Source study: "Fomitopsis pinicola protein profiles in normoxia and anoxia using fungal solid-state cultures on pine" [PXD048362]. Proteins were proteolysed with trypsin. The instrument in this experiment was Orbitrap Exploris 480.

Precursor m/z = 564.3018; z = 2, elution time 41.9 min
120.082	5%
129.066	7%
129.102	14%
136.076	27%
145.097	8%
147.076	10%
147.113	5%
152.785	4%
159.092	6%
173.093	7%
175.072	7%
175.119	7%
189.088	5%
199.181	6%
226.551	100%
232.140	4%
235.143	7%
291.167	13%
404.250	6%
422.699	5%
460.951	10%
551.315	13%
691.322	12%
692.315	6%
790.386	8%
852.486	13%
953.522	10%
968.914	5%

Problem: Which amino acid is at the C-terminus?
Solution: K = lysine.

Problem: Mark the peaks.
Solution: 147.113 y1 +K; 291.167 y3 +SG; 404.250 y4 +L; 551.315 y5 +F; 852.486 y8 +STI; 175.072 b2 +SS; 129.102 y1-H2O; 147.076 a2; 120.082 F immonium

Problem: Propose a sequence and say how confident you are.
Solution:
1. SSTSTIFLSGK 99%